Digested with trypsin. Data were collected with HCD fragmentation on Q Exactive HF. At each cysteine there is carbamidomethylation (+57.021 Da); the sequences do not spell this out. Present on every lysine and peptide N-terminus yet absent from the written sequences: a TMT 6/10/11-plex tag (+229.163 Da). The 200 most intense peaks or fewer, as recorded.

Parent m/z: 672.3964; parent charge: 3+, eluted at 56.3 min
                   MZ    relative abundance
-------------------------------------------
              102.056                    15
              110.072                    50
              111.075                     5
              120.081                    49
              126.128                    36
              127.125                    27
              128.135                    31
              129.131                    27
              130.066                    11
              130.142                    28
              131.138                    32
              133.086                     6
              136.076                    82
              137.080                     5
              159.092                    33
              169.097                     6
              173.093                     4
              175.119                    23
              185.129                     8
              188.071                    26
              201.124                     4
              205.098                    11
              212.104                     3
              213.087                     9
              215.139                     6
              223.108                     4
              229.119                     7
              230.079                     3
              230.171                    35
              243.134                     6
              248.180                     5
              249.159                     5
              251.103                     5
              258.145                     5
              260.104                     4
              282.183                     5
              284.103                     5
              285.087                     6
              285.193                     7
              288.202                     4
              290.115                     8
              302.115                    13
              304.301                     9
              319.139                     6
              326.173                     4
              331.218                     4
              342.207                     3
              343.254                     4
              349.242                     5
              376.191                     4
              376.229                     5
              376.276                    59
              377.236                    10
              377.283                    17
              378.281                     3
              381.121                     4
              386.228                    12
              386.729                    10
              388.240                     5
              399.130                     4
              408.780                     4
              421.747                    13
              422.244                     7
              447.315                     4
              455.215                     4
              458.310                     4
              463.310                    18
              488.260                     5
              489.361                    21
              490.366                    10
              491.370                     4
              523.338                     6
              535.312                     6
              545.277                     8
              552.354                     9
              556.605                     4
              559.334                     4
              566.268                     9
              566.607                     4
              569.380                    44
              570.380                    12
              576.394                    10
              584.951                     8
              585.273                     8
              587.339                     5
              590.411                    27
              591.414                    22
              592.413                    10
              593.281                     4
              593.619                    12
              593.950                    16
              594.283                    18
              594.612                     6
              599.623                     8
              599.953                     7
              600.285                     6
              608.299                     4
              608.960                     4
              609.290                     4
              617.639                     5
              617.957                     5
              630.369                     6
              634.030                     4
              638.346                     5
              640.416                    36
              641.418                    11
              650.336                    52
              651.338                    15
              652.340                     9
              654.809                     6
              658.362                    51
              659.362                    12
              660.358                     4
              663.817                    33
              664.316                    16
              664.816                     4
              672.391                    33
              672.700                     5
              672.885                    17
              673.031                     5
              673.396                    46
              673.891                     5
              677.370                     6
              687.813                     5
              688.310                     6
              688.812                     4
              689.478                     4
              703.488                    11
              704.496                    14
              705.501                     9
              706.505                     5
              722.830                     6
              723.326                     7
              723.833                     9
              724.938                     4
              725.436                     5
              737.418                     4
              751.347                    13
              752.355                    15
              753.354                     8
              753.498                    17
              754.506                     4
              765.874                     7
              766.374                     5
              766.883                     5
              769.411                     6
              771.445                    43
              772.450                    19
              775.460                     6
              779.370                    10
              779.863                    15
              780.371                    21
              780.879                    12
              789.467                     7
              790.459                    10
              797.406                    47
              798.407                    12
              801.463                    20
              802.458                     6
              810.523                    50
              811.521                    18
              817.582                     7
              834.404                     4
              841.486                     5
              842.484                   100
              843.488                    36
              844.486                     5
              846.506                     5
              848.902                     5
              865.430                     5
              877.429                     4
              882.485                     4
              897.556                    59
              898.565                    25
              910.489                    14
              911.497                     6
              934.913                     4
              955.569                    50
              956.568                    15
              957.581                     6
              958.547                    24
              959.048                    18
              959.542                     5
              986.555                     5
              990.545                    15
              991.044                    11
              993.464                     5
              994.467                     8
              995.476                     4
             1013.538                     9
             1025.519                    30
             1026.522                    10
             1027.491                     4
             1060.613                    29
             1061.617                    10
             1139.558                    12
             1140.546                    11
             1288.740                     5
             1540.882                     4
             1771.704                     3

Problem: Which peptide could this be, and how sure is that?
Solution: EEGILALYSGIAPALLR
Conf.: 0.99

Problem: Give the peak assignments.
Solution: [(842.48, "b6"), (136.08, "Imm-Y"), (897.56, "y9"), (658.36, "b4"), (810.52, "y8"), (955.57, "b7"), (569.38, "y5"), (771.45, "b5"), (126.13, "tag reporter"), (843.49, "b6+i"), (640.42, "y6"), (230.17, "intact tag"), (131.14, "tag reporter"), (128.14, "tag reporter"), (1060.61, "y10"), (130.14, "tag reporter"), (129.13, "tag reporter"), (127.13, "tag reporter"), (898.57, "y9+i"), (175.12, "y1"), (772.45, "b5+i"), (811.52, "y8+i"), (753.50, "y7"), (102.06, "Imm-E"), (956.57, "b7+i"), (570.38, "y5+i"), (659.36, "b4+i"), (641.42, "y6+i"), (1061.62, "y10+i"), (552.35, "y5-NH3"), (545.28, "b3"), (285.19, "y5(2+)"), (630.37, "a4"), (844.49, "b6+2i"), (282.18, "internal IAP"), (137.08, "Imm-Y+i"), (258.15, "internal SGI"), (488.26, "b2"), (288.20, "y2"), (754.51, "y7+i"), (331.22, "a1")]

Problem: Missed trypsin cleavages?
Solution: No missed cleavages.

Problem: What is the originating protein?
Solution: Solute carrier family 25 member 14 (Slc25a14, A0A8I6A296), residues 116 to 132.

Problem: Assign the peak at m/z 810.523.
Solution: Identity of m/z 810.523: y8 - the last 8 residues (GIAPALLR), charge 1+.

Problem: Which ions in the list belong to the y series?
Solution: y1, y2, y5, y6, y7, y8, y9 and y10.